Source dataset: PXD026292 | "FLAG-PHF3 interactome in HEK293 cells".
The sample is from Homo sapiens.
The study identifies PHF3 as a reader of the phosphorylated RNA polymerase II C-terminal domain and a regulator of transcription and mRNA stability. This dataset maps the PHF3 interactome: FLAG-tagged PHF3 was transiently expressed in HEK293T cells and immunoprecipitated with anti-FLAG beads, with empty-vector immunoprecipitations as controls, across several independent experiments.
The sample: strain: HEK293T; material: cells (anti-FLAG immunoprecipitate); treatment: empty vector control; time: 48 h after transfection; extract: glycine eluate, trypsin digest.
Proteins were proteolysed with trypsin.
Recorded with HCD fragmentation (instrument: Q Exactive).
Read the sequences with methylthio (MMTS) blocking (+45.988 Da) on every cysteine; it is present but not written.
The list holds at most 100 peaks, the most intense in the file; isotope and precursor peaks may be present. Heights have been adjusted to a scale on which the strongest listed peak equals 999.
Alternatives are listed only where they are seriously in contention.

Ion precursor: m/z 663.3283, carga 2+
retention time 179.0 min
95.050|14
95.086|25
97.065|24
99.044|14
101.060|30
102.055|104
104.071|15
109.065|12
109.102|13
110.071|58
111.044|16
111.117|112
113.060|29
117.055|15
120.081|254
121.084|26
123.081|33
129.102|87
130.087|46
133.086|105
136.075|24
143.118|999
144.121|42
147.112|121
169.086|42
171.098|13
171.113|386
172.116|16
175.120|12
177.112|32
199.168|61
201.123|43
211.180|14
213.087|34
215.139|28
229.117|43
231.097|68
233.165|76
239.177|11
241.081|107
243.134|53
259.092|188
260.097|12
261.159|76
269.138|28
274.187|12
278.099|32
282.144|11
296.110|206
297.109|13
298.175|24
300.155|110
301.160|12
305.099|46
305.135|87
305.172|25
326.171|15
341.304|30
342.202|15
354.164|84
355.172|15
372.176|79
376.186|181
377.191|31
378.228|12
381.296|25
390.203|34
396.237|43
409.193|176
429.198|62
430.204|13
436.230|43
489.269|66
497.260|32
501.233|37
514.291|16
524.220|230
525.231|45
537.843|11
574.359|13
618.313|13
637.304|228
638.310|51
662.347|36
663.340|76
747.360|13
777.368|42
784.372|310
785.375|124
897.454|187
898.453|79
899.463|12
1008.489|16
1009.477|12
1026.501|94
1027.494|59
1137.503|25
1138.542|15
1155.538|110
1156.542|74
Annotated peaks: imm. E (102.055) | imm. F (120.081) | imm. F iso1 (121.084) | y1-H2O (129.102) | y1-NH3 (130.087) | a2 (143.118) | a2 iso1 (144.121) | y1 (147.112) | b2 (171.113) | b2 iso1 (172.116) | internal LD-CO (201.123) | internal IE-CO (215.139) | internal LD (229.117) | internal EE-CO (231.097) | internal LF-CO (233.165) | internal EE-H2O (241.081) | internal IE (243.134) | internal EE (259.092) | internal EE iso1 (260.097) | internal LF (261.159) | y2-H2O (278.099) | b3-H2O (282.144) | y2 (296.110) | b3 (300.155) | b3 iso1 (301.160) | internal LDL (342.202) | internal IEE-H2O (354.164) | internal IEE (372.176) | internal FLD (376.186) | internal FLD iso1 (377.191) | internal ELF (390.203) | y3 (409.193) | b4 (429.198) | b4 iso1 (430.204) | internal LFLD (489.269) | y4 (524.220) | y5 (637.304) | y5 iso1 (638.310) | y6 (784.372) | y6 iso1 (785.375) | y7 (897.454) | y7 iso1 (898.453) | y7 iso2 (899.463) | y8-H2O (1008.489) | y8-NH3 (1009.477) | y8 (1026.501) | y9 (1155.538) | y9 iso1 (1156.542)
Call: GIEELFLDLCK (prob. 99%)
Mods: only the fixed ones | Precursor error: +1.0 ppm | Backbone bonds with an ion: 9 of 10 | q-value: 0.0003 | Organism: Homo sapiens | Precursor neutral mass: 1324.642 Da | Stretches of unproven order: G1-I2